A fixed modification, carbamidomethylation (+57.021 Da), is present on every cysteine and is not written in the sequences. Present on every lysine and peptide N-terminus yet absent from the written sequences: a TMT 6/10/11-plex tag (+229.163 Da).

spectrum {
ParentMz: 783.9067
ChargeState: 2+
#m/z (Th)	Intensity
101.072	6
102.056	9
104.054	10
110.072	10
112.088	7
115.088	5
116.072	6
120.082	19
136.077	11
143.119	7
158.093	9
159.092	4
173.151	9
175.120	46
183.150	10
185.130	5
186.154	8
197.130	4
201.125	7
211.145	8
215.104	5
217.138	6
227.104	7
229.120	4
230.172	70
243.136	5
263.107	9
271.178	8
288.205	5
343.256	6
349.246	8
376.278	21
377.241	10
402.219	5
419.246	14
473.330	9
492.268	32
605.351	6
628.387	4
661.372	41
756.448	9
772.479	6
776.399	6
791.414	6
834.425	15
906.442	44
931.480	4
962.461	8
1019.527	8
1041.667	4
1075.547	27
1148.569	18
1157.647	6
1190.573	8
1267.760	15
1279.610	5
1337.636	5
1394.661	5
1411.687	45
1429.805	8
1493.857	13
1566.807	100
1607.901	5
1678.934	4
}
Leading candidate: FDLGEDIEMLR
ID confidence: 99%
Next best: none in contention
Elemental formula: C66[13C]4H112N15[15N]O22S | Calculated monoisotopic mass: 1565.7962 Da | Mass error: +1.7 ppm | Intensity explained: 64% | Bond coverage: 9 of 10 | Observed mass: 1565.799 Da
Fragment assignments: 175.12 y1+, 288.21 y2+, 419.25 y3+, 661.37 y5+, 776.40 y6+, 962.46 y8+, 1075.55 y9+, 1190.57 y10+, 377.24 b1+, 492.27 b2+, 605.35 b3+, 791.41 b5+, 906.44 b6+, 1019.53 b7+, 1148.57 b8+, 1279.61 b9+, 158.09 y1-NH3+, 271.18 y2-NH3+, 402.22 y3-NH3+, 349.25 a1+, 1566.81 p+, 201.13 int. DL-CO, 229.12 int. DL, 243.14 int. IE, 102.06 imm E, 104.05 imm M, 112.09 imm R-NH3, 120.08 imm F, 230.17 cleaved tag

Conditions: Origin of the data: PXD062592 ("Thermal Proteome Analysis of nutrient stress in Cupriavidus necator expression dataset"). Organism: Cupriavidus necator H16. Recorded for this sample: strain: H16; material: cells. The peptides result from digestion with trypsin. What were the spectra measured on? Q Exactive. Processing: isotope clusters collapsed and converted to charge 1; other peaks left as measured.